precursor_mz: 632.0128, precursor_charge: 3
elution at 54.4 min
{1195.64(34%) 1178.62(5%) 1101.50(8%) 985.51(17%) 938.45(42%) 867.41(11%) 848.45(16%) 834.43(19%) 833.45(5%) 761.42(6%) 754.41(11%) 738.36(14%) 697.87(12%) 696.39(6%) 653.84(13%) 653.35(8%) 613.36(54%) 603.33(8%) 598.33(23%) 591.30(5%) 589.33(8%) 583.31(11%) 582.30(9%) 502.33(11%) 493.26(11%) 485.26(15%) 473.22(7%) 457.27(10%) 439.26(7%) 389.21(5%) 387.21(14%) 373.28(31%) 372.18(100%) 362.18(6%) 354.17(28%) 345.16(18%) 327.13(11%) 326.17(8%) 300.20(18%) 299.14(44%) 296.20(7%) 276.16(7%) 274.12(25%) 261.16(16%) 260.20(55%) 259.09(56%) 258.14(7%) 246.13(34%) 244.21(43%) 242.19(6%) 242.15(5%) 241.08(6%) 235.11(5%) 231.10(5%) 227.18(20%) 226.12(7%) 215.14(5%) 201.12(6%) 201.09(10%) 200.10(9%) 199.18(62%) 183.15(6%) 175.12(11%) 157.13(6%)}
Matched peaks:
- y2, 261.16
- y3, 389.21
- y5, 589.33
- y7, 761.42
- y8, 848.45
- y9, 985.51
- y9^2, 493.26
- y11, 1195.64
- y11^2, 598.33
- y13^2, 697.87
- y14^2, 754.41
- y15^2, 834.43
- b2, 227.18
- b3, 387.21
- b12^2, 653.35
- y11-NH3, 1178.62
- y12-NH3^2, 653.84
- a2, 199.18
- internal C[+57.0215]LA, 345.16
- internal C[+57.0215]LAQ, 473.22
First choice: ILC[+57.0215]LAQPIHSTASIQNK (very strong)
Share of listed intensity explained: 29%
Bond coverage: 10 of 16
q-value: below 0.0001
Protein match: NAD synthetase, putative (EHI_134830, C4M032)
Taxon: Entamoeba histolytica
Probable co-eluting peptide: YYAEFTVDEK/2 at m/z 632.79, with y2 276.16, b2 327.13, y5 591.30, y6 738.36, y7 867.41, y8 938.45, y9 1101.50

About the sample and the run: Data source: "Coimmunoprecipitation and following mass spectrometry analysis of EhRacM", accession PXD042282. Sample from Entamoeba histolytica HM-1:IMSS. Experimental condition: strain: HM-1:IMSS; material: trophozoites; genotype: empty vector (pEhEx-HA mock); treatment: DSP crosslinking; medium: BIS medium; extract: anti-HA co-immunoprecipitation eluate. Digestion protease: trypsin. The peptides were measured on Orbitrap Fusion Lumos.